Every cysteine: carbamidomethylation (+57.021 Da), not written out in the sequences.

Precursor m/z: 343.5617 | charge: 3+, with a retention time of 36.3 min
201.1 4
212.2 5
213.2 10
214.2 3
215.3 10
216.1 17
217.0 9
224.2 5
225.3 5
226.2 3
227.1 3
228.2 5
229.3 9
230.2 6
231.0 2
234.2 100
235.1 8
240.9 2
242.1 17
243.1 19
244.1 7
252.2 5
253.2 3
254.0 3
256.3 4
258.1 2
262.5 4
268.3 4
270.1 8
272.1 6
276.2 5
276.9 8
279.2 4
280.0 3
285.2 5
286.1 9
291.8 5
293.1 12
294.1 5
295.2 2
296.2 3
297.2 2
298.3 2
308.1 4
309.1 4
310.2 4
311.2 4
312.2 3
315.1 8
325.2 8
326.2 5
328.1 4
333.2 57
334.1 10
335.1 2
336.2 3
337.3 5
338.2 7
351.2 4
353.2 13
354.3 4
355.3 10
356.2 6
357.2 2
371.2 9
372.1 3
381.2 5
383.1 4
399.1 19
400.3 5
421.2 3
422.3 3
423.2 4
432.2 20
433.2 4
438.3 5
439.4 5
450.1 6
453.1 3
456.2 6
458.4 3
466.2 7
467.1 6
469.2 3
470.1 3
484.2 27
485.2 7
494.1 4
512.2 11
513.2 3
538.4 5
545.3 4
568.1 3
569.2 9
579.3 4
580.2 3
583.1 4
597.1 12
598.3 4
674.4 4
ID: LKIEIVVSK - confident, 99%
Elemental formula: C48H89N11O13
Theoretical neutral mass: 1027.6641 Da
Error: -0.8 ppm
Matched intensity: 39%
Cleavages seen: 6 of 8
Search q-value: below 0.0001
Residues the ladder does not order: L1-K2, S8-K9
Peaks accounted for: 216.1 [y2-H2O], 234.2 [y2], 242.1 [b2], 243.1 [b4++], 315.1 [y3-H2O], 333.2 [y3], 355.3 [b3], 432.2 [y4], 433.2 [y4 isotope], 484.2 [b4], 485.2 [b4 isotope], 674.4 [y6]

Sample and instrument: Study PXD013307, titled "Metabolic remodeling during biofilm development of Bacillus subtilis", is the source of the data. Sample from Bacillus subtilis subsp. subtilis NCIB 3610 = ATCC 6051 = DSM 10. Sample details: strain: NCIB 3610; material: pellicle biofilm cells; time: 32 h. Proteolysis: trypsin. For these spectra the fragmentation method was HCD. Low-resolution MS/MS; allow 0.5 m/z on fragment masses.